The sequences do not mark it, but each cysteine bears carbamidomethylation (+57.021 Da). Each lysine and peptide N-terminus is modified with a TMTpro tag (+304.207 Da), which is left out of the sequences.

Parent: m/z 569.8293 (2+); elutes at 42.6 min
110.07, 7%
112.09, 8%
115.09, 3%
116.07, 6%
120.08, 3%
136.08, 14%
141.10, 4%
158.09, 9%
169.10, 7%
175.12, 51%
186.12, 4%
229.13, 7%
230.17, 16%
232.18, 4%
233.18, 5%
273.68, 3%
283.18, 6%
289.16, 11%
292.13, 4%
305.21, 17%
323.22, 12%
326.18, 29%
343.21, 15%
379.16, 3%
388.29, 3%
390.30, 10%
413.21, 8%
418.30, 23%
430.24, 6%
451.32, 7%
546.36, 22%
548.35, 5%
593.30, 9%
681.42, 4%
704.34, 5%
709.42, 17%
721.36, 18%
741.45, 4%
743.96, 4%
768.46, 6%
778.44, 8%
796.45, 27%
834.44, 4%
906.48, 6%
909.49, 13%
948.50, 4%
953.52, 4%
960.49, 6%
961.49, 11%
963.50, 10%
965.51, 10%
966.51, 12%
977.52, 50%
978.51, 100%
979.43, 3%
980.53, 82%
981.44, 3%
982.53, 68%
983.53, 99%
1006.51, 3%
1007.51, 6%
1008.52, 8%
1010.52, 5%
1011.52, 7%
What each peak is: 175.12: y1, 343.21: y3, 430.24: y4, 593.30: y5, 721.36: y6, 418.30: b1, 546.36: b2, 709.42: b3, 796.45: b4, 158.09: y1-17, 229.13: y2-17, 326.18: y3-17, 413.21: y4-17, 704.34: y6-17, 778.44: b4-18, 390.30: a1, 681.42: a3, 768.46: a4, 379.16: internal-QYS, 112.09: R-17 immonium, 136.08: Y immonium, 305.21: cleaved tag
Top hit: IQYSPAR, 99%
Calculated monoisotopic mass: 1137.6467 Da | Backbone bonds with an ion: 5 of 6 | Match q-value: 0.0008 | Protein match: Proteoglycan 4 (PRG4, Q92954) | Neutral mass: 1137.644 Da | Stretches of unproven order: P5-A6

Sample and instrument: Organism: Homo sapiens. Proteins were cut into peptides with trypsin. Instrument: Orbitrap Exploris 480, HCD.